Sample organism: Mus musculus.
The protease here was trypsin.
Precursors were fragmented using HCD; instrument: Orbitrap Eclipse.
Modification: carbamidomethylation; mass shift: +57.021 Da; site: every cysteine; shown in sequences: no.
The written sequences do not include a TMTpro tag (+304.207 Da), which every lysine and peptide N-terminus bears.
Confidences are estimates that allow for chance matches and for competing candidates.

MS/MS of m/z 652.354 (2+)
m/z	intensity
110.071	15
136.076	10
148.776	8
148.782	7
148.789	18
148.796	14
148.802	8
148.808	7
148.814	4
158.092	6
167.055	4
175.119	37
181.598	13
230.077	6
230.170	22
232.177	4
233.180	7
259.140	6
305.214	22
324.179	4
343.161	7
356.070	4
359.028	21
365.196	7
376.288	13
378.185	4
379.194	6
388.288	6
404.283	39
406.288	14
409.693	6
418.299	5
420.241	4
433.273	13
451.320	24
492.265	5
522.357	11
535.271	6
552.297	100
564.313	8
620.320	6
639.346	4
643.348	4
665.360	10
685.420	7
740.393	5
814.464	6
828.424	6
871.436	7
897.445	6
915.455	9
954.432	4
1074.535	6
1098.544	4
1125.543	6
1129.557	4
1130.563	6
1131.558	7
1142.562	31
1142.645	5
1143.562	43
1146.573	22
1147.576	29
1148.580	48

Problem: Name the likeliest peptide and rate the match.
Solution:
* QMTYSLTR - firm, 99%

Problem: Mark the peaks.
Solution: y1 +R at 175.119, y5 at 639.346, y6 +T at 740.393, y7 +M at 871.436, b1 +Q at 433.273, b2 +M at 564.313, b3 +T at 665.360, b4 +Y at 828.424, b5 +S at 915.455, y1-NH3 at 158.092, y2-NH3 at 259.140, b5-H2O at 897.445, precursor-H2O 2+ at 643.348, immonium Y at 136.076, whole tag at 305.214

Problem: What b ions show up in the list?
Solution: b1, b2, b3, b4 and b5.

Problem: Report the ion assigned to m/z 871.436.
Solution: The m/z 871.436 peak is y7, meaning the last 7 residues (MTYSLTR), charge 1+.

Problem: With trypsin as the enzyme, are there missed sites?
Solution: No, none.

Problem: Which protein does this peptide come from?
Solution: Mitochondrial dicarboxylate carrier (Slc25a10, Q9QZD8), residues 70 to 77.